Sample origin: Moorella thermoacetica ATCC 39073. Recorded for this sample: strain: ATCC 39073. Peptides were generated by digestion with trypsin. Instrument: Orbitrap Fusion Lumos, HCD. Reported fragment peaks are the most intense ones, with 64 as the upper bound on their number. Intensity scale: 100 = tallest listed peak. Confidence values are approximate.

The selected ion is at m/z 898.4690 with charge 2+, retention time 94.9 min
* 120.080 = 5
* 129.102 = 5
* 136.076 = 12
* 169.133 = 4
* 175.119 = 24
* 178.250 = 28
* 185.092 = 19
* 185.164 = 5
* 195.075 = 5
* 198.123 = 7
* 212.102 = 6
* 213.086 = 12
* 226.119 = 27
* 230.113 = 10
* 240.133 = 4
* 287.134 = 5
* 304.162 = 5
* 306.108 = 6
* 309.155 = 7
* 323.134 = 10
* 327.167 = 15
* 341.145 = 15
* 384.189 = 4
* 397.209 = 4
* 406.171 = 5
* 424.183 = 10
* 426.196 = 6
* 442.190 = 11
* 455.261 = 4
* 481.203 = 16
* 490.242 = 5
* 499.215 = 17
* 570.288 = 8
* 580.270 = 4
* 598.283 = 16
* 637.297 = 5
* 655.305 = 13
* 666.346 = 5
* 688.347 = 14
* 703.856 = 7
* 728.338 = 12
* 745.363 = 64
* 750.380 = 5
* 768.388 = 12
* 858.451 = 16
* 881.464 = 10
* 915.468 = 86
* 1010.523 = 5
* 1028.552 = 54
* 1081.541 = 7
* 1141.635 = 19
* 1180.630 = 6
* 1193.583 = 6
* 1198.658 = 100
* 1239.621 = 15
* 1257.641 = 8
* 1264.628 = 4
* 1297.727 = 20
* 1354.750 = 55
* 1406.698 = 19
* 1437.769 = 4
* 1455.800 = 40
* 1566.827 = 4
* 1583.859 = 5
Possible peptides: {"DPQTGVGLIGIGPTWER": "secure, 99%"}
Modified residues: none | Error: -1.7 ppm
Peak identities: 175.119 y1, 185.092 a2, 195.075 b2-H2O, 198.123 internal PQ-CO, 212.102 internal QT-H2O, 213.086 b2, 226.119 internal PQ, 230.113 internal QT, 287.134 y2-NH3, 304.162 y2, 309.155 internal PQT-H2O, 323.134 b3-H2O, 327.167 internal PQT, 341.145 b3, 384.189 internal PQTG, 424.183 b4-H2O, 442.190 b4, 481.203 b5-H2O, 490.242 y3, 499.215 b5, 570.288 a6, 580.270 b6-H2O, 598.283 b6, 637.297 b7-H2O, 655.305 b7, 688.347 y5, 728.338 y6-NH3, 745.363 y6, 750.380 b8-H2O, 768.388 b8, 858.451 y7, 915.468 y8, 1028.552 y9, 1141.635 y10, 1198.658 y11, 1297.727 y12, 1354.750 y13, 1455.800 y14, 1566.827 y15-NH3, 1583.859 y15